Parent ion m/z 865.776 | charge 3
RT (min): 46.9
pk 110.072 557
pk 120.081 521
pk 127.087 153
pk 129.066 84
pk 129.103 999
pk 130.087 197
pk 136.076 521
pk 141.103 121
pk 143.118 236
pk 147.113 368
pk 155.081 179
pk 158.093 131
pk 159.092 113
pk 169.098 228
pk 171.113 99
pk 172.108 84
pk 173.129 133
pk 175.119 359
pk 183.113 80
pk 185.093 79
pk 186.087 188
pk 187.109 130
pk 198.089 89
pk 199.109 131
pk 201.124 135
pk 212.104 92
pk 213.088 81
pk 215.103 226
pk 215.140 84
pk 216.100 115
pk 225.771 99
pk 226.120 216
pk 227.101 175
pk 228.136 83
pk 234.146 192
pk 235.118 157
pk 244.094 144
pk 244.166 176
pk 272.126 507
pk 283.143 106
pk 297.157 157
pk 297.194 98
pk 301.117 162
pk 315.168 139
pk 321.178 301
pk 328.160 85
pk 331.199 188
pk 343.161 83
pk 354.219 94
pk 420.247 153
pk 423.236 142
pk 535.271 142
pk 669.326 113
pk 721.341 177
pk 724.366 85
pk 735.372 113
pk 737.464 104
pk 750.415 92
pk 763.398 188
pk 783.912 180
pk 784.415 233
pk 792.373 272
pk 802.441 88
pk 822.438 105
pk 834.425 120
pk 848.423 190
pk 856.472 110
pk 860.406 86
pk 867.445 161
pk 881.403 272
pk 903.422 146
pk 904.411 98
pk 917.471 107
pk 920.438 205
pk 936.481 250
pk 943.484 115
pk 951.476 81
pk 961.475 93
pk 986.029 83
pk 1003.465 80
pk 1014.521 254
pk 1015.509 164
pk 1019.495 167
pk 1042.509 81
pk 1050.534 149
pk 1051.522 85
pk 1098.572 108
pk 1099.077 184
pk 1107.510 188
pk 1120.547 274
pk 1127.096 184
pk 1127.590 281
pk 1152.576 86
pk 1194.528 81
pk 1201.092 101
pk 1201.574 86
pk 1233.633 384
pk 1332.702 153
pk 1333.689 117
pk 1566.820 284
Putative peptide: VDGAGPAGVGFTPHVLTVQAGEDVSSK
Conf.: high
Theoretical neutral mass: 2594.2976 Da
Explained intensity: 55%
Bond coverage: 21 of 26
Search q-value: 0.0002
Observed mass: 2594.306 Da
Identified fragments: [(147.113, "y1"), (234.146, "y2"), (321.178, "y3"), (420.247, "y4"), (535.271, "y5"), (721.341, "y7"), (792.373, "y8"), (920.438, "y9"), (1019.495, "y10"), (1120.547, "y11"), (1233.633, "y12"), (1332.702, "y13"), (1566.820, "y15"), (783.912, "y15++"), (834.425, "y16++"), (936.481, "y18++"), (986.029, "y19++"), (1014.521, "y20++"), (1098.572, "y22++"), (1127.096, "y23++"), (215.103, "b2"), (272.126, "b3"), (343.161, "b4"), (724.366, "b9"), (129.103, "y1-H2O"), (130.087, "y1-NH3"), (903.422, "y9-NH3"), (187.109, "a2"), (315.168, "a4"), (186.087, "internal GAG"), (226.120, "internal AGP"), (228.136, "internal AGV"), (244.094, "internal DGA"), (283.143, "internal GAGP"), (297.157, "internal AGPA"), (301.117, "internal DGAG"), (110.072, "immonium H"), (120.081, "immonium F"), (784.415, "y15++ M+1"), (1099.077, "y22++ M+1"), (1127.590, "y23++ M+1")]

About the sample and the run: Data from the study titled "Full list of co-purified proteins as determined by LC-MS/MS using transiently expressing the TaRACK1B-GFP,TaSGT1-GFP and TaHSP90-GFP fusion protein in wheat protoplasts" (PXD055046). Source species: Triticum aestivum. Conditions of this sample: material: protoplasts; genotype: transient expression of TaSGT1-GFP; treatment: bait TaSGT1-GFP; time: 16 h after transfection; extract: immunoprecipitation eluate. The peptides come from proteins digested with trypsin. Ion dissociation was performed by HCD.